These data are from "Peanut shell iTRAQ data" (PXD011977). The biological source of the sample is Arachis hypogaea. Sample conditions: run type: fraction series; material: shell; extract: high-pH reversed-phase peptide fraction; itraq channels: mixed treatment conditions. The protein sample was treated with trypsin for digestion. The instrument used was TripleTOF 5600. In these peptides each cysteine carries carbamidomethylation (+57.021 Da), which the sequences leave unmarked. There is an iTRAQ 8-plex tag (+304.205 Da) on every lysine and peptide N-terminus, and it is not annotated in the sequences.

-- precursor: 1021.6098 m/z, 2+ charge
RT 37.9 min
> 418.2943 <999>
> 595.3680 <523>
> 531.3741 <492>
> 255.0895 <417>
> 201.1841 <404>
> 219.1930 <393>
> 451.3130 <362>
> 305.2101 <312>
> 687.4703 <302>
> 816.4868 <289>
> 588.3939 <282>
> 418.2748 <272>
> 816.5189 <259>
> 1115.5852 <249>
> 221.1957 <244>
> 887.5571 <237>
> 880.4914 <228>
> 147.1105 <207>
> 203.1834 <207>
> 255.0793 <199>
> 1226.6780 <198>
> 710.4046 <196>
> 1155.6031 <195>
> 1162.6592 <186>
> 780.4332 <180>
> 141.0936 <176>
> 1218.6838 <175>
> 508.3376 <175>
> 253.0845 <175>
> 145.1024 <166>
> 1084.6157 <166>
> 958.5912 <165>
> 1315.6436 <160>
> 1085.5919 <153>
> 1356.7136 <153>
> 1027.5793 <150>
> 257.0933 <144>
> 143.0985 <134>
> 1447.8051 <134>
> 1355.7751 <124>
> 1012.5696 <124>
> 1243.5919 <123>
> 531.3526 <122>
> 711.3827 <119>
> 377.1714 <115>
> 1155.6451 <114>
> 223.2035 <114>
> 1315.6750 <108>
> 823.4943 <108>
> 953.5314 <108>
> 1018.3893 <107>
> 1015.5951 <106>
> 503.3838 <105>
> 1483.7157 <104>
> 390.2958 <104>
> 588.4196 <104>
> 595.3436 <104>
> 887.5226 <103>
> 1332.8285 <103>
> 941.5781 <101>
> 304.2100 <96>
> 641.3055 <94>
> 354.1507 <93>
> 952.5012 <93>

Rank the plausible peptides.
LIGVEAAGFGLDSGK, high, 99%

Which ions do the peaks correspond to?
mz,ion
305.2101,cleaved tag
390.2958,a1
418.2943,b1
451.3130,y1
503.3838,a2
508.3376,y2
531.3741,b2
588.3939,b3
595.3680,y3
687.4703,b4
710.4046,y4
816.5189,b5
823.4943,y5
880.4914,y6
887.5571,b6
958.5912,b7
1012.5696,parent-18^2
1015.5951,b8
1027.5793,y7
1155.6451,y9
1162.6592,b9
1226.6780,y10
1447.8051,b12

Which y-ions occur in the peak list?
y1, y2, y3, y4, y5, y6, y7, y9 and y10.

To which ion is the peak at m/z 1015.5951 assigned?
The ion observed at m/z 1015.5951 is b8. It represents the first 8 residues (LIGVEAAG), charge 1+.

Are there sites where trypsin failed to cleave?
The peptide contains none.